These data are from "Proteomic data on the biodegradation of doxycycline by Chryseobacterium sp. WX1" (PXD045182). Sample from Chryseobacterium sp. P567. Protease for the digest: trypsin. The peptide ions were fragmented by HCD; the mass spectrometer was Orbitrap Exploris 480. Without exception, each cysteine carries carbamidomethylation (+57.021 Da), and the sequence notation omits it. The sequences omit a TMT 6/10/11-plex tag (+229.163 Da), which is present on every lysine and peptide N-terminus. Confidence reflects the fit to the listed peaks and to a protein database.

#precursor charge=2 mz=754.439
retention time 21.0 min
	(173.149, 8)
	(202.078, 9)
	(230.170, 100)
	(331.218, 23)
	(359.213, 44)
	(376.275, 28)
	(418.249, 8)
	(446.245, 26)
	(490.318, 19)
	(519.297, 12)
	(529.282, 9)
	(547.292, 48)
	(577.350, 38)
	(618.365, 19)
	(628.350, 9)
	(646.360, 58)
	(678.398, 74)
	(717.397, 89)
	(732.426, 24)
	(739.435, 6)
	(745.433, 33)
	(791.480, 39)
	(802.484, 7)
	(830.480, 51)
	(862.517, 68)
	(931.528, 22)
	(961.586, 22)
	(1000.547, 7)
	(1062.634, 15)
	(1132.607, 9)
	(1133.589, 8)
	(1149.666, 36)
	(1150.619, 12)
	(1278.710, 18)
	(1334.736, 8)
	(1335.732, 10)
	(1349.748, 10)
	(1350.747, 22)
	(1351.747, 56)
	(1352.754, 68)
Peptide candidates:
1. ESTVAITSNK (confident)
Mods: only the fixed ones
Elemental formula: C59[13C]8H116N14[15N]2O22
Monoisotopic mass: 1506.8659 Da
Measured neutral mass: 1506.863 Da
Order taken from the database: none
Explained peaks:
376.275 → y1
490.318 → y2
577.350 → y3
678.398 → y4
791.480 → y5
862.517 → y6
961.586 → y7
1062.634 → y8
1149.666 → y9
359.213 → b1
446.245 → b2
547.292 → b3
646.360 → b4
717.397 → b5
830.480 → b6
931.528 → b7
1132.607 → b9
529.282 → b3-H2O
628.350 → b4-H2O
1000.547 → b8-H2O
331.218 → a1
418.249 → a2
519.297 → a3
618.365 → a4
802.484 → a6
745.433 → precursor-H2O²⁺
230.170 → whole tag